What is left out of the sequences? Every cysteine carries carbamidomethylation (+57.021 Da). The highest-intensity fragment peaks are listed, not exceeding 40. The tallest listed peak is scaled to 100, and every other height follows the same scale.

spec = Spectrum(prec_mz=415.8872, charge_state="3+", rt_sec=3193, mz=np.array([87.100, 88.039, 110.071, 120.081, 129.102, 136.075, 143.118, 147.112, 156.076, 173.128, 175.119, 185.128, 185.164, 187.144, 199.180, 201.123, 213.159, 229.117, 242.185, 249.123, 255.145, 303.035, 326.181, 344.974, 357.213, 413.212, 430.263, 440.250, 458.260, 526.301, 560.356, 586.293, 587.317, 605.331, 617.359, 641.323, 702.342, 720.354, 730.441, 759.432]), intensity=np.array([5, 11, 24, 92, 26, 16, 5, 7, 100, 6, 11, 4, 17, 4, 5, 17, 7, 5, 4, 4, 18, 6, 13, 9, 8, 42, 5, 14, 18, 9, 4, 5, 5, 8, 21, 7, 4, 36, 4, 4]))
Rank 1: KLDTFDLSAVH (prob. 99%)
Modified residues: none; Monoisotopic mass: 1244.6401 Da; Backbone bonds with an ion: 9 of 10; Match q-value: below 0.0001; From protein: histidine--tRNA ligase (100121501, A0A7M7Q843); Location: 605-615; Order not shown by the fragments: K1-L2
Interpreted peaks: 88.04 -> imm. D, 110.07 -> imm. H, 120.08 -> imm. F, 156.08 -> y1, 173.13 -> internal LS-CO, 201.12 -> internal LS, 229.12 -> internal LD, 242.19 -> b2, 249.12 -> internal TF, 255.15 -> y2, 326.18 -> y3, 357.21 -> b3, 413.21 -> y4, 430.26 -> a4, 440.25 -> b4-H2O, 458.26 -> b4, 526.30 -> y5, 587.32 -> b5-H2O, 605.33 -> b5, 641.32 -> y6, 702.34 -> b6-H2O, 720.35 -> b6

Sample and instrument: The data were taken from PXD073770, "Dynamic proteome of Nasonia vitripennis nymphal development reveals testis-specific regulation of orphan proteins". Sample species: Nasonia vitripennis. enzyme=trypsin. The instrument used was Q Exactive HF.